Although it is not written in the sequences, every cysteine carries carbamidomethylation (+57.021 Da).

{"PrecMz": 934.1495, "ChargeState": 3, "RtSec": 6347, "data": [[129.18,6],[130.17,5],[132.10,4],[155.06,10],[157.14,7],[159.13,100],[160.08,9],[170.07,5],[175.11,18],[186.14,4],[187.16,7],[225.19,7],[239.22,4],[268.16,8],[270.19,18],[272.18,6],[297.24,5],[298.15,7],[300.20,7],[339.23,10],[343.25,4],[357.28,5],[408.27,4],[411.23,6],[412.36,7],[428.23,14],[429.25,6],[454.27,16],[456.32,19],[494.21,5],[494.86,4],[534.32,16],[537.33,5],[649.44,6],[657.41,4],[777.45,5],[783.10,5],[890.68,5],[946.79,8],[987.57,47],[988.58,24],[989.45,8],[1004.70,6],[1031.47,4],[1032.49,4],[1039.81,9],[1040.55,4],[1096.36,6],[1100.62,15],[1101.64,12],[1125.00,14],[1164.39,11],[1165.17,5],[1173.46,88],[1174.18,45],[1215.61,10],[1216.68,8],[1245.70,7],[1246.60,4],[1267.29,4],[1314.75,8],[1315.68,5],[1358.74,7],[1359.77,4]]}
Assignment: VGLWPGLADTFGSGKVDIPLQDMIDR - 99%
Theoretical neutral mass: 2799.4266 Da | Precursor error: +0.0 ppm | Explained intensity: 63% | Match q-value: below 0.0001 | Taxon: Mycolicibacterium smegmatis
Identified fragments: 129.18 a2, 159.13 imm(W), 175.11 y1, 270.19 b3, 272.18 y2-18, 428.23 a4, 456.32 b4, 534.32 y4, 649.44 y5, 777.45 y6, 987.57 y8, 988.58 y8 iso1, 1039.81 y19^2, 1100.62 y9, 1101.64 y9 iso1, 1125.00 y21^2 or b22-18^2, 1164.39 y22-18^2, 1173.46 y22^2, 1215.61 y10, 1216.68 y10 iso1, 1314.75 y11, 1315.68 y11 iso1, 1358.74 b14, 1359.77 b14 iso1

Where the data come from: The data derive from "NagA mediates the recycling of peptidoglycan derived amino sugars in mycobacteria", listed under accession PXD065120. Species: Mycolicibacterium smegmatis. Recorded for this sample: material: whole cells; medium: Middlebrook 7H9; time: mid-exponential phase (OD600 0.8); genotype: wild type. Digest: trypsin. Instrument of acquisition: Orbitrap Fusion. Fragment tolerance: 0.5 m/z.